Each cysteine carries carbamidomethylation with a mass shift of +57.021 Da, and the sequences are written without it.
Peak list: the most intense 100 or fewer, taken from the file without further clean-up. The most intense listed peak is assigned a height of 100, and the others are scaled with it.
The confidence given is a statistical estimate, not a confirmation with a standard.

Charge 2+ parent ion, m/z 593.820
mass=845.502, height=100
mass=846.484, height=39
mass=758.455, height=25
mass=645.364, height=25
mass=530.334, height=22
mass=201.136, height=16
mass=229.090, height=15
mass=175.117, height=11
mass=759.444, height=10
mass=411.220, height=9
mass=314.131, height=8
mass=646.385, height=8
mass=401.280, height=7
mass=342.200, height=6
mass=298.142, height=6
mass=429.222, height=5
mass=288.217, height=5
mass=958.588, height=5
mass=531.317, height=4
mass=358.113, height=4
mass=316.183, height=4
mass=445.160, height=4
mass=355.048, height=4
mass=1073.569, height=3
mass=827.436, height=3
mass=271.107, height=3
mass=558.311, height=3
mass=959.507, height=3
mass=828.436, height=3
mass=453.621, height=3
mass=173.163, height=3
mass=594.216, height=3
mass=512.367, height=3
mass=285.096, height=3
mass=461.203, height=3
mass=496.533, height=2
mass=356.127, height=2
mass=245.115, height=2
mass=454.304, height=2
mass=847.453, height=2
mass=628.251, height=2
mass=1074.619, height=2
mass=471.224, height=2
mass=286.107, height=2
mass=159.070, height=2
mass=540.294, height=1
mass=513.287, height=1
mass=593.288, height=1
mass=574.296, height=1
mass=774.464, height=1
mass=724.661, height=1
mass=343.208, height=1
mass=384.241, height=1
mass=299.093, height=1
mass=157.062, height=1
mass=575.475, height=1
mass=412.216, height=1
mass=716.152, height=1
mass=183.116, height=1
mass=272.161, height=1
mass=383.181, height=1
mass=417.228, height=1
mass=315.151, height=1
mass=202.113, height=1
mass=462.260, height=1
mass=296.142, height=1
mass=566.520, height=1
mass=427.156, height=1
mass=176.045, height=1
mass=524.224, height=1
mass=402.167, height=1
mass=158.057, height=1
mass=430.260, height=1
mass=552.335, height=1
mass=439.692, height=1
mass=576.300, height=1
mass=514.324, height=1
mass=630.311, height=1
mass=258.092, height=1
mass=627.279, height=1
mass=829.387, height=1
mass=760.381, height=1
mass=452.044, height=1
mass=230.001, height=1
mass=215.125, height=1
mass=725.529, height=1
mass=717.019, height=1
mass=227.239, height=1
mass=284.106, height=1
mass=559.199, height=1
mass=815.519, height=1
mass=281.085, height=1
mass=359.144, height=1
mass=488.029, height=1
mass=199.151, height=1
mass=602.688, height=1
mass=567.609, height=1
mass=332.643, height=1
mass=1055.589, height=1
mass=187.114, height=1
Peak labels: no assignments
Suggested sequence: no reliable match
Measured neutral mass: 1185.625 Da

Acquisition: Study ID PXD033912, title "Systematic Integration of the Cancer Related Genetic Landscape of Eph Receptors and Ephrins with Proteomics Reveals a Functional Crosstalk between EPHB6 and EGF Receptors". The biological source of the sample is Homo sapiens. Conditions of this sample: strain: HEK293 Flp-In T-REx; material: cells; extract: streptavidin pulldown (BioID). For these measurements the instrument was Orbitrap Fusion.